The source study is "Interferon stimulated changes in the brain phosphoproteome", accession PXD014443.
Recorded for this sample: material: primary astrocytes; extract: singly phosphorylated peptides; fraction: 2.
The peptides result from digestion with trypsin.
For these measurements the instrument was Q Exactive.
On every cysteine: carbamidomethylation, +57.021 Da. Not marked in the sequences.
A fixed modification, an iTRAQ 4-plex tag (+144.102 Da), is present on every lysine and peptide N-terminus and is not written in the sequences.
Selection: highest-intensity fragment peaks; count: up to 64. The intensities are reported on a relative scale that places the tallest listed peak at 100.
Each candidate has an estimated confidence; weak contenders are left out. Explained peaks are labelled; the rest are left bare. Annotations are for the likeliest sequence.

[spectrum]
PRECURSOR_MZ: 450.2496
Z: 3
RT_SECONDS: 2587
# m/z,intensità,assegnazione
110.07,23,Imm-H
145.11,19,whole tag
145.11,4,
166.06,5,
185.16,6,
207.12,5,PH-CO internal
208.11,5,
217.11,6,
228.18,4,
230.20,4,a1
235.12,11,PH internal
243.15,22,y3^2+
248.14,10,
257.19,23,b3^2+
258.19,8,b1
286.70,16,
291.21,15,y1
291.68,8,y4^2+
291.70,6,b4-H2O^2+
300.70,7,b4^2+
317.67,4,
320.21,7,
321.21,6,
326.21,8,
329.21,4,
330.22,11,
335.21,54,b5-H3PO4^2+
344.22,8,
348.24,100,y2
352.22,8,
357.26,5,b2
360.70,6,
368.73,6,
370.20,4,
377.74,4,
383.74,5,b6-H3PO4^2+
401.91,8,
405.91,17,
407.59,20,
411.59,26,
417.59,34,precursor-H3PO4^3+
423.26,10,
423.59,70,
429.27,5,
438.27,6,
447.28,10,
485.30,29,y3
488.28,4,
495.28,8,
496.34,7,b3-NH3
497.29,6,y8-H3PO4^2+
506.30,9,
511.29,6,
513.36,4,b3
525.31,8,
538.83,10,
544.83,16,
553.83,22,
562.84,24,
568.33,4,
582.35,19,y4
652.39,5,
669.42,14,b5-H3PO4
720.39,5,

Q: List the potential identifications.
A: LVRSS(+79.97)PHGK (prob. 85%); else LVRS(+79.97)SPHGK (prob. 10%)